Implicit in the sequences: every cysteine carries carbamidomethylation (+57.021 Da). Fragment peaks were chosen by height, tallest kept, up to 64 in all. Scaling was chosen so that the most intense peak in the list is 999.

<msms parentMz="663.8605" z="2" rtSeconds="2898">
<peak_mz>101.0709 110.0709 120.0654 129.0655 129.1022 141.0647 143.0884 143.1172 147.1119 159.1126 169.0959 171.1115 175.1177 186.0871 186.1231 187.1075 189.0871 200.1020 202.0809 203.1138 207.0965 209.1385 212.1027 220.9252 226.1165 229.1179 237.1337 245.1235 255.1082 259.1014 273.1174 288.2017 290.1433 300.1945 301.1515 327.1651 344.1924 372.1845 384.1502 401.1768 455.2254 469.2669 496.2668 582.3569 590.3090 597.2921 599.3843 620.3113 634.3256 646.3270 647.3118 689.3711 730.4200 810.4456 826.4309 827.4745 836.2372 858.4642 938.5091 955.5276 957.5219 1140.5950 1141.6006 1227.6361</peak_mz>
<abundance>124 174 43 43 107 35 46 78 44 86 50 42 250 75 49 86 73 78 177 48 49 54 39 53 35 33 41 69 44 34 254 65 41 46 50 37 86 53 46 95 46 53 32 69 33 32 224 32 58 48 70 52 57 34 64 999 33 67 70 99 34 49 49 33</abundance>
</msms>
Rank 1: VSGGAQPMPLTLR
Estimated probability: 0.99
Chemical formula: C57H99N17O17S
Error: -4.6 ppm
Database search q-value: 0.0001
Source protein: Plastocyanin-like domain-containing protein (NITMOv2_3660, A0A0K2GHG0)
Residues: 1277-1289
Observed mass: 1325.706 Da
Order not shown by the fragments: P9-T11
Peaks accounted for: imm Q (101.07); internal GA (129.07); a2 (159.11); b2-H2O (169.10); y1 (175.12); internal GGA (186.09); b2 (187.11); internal AQ (200.10); internal SGG (202.08); b3-H2O (226.12); internal SGGA (273.12); y2 (288.20); b4 (301.15); a5 (344.19); b5 (372.18); y8-H2O++ (469.27); y5-NH3 (582.36); b7 (597.29); y5 (599.38); y6 (730.42); y7-NH3 (810.45); y7 (827.47); y8-NH3 (938.51); y8 (955.53); y11 (1140.60); y11 13C (1141.60); y12 (1227.64)

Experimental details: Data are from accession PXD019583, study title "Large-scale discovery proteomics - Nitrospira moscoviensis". Sample origin: Nitrospira moscoviensis. Protease for the digest: trypsin. MS/MS acquired on Q Exactive.